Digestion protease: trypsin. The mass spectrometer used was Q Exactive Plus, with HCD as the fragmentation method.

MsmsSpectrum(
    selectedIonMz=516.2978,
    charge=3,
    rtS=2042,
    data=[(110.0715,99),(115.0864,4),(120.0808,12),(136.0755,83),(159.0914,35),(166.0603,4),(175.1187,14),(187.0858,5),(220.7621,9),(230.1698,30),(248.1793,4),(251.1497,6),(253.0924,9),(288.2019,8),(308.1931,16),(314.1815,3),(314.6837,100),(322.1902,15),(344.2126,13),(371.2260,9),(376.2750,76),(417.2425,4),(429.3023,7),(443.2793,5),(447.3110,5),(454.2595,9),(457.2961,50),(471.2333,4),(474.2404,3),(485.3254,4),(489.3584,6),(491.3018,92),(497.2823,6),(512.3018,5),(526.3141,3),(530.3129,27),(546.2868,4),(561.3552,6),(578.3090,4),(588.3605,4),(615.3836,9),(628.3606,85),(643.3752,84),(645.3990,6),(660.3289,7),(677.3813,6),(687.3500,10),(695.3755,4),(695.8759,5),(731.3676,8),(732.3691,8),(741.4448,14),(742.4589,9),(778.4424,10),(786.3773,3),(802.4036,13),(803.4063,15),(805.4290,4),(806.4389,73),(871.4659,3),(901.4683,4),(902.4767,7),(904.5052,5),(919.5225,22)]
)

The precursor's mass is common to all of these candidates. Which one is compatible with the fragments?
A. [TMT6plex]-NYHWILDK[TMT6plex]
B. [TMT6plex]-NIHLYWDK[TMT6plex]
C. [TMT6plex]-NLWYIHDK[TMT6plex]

Option C, [TMT6plex]-NLWYIHDK[TMT6plex].

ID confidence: confident
What each peak is: {"110.0715": "H immonium", "136.0755": "Y immonium", "159.0914": "W immonium", "230.1698": "intact tag", "251.1497": "int. IH", "253.0924": "int. HD", "314.6837": "y3^2", "344.2126": "b1", "371.2260": "y4^2", "376.2750": "y1", "429.3023": "a2", "457.2961": "b2", "491.3018": "y2", "615.3836": "a3", "628.3606": "y3", "643.3752": "b3", "741.4448": "y4", "778.4424": "a4", "806.4389": "b4", "904.5052": "y5", "919.5225": "b5"}
Likely co-fragmented peptide: [TMT6plex]-VNSLVAANEELR, 3+, precursor 515.29. Ions: y1 175.1187, y2 288.2019, y3 417.2425, b2 443.2793, b3 530.3129, y4 546.2868, y5 660.3289, y6 731.3676, y7 802.4036, y8 901.4683